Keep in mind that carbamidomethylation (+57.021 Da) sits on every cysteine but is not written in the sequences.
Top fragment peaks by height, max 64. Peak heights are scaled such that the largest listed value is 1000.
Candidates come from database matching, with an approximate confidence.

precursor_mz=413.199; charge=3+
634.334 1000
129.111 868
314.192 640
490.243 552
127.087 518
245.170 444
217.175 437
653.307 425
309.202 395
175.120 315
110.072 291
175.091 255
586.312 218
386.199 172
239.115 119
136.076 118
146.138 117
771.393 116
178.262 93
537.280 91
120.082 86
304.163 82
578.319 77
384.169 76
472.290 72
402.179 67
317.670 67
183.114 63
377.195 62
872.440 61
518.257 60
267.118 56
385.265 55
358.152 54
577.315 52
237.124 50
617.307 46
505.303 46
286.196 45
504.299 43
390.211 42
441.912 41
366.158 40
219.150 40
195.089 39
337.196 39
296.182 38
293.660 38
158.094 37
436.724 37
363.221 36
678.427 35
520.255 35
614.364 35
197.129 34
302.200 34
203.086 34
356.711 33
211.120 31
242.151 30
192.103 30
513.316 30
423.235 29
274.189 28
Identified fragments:
  175.120 y1 +R
  423.235 y3 +FT
  537.280 y4 +N
  634.334 y5 +P
  317.670 y5^2
  771.393 y6 +H
  386.199 y6^2
  872.440 y7 +T
  436.724 y7^2
  518.257 y8^2 +Y
  203.086 b2 +AM
  158.094 y1-NH3
  520.255 y4-NH3
  617.307 y5-NH3
  377.195 y6-H2O^2
  175.091 a2
  384.169 YTH-H2O internal
  402.179 YTH internal
  110.072 Imm-H
  120.082 Imm-F
  136.076 Imm-Y
ID: AMYTHPNFTR
P(correct): 99%
Runners-up: -
Chemical formula: C55H80N16O15S
Monoisotopic mass: 1236.5710 Da
Intensity explained: 33%
Observed mass: 1236.575 Da
Residues whose order the peaks leave open: A1-M2, F8-T9

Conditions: Organism: Rhizobium etli CFN 42. The sample: strain: CFN42; material: bacteroids from root nodules; setting: symbiosis with Phaseolus vulgaris; time: 18 days post-inoculation. Proteolytic enzyme: trypsin. Which instrument and fragmentation? LTQ and HCD.